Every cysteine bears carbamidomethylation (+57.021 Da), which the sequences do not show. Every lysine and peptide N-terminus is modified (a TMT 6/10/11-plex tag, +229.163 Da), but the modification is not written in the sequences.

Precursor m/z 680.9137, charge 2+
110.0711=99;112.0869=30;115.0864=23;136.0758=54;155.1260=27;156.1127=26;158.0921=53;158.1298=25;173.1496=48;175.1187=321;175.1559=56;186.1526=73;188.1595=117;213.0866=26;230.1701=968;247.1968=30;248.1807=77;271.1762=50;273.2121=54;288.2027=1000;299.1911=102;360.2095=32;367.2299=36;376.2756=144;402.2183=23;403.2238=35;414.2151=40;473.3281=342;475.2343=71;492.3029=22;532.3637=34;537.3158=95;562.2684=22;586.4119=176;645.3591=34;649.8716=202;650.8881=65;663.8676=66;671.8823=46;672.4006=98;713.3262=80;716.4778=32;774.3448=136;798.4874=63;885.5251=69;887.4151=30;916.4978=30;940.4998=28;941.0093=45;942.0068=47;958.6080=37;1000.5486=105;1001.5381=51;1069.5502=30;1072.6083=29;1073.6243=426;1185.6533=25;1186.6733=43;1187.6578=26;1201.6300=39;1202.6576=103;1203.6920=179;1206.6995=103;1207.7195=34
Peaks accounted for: 175.12: y1 +R; 288.20: y2 +L; 403.22: y3 +D; 645.36: y5 +LE; 716.48: b2 +KE; 958.61: b4 +LE; 1073.62: b5 +D; 537.32: b5²⁺; 158.09: y1-NH3; 271.18: y2-NH3; 672.40: precursor-NH3²⁺; 112.09: Imm-R-NH3; 230.17: intact tag
Top candidate: KELEDLR
Probability: 0.65
Other contenders: other 0.35

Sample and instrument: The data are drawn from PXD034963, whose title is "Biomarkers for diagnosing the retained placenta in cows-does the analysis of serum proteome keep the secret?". The sample was prepared from Bos taurus. The sample: material: serum; time: 12-24 h after calving; mixed groups: retained placenta and physiologic puerperium samples plus pooled internal standard. Protease used: trypsin. Mass spectrometer used: Q Exactive.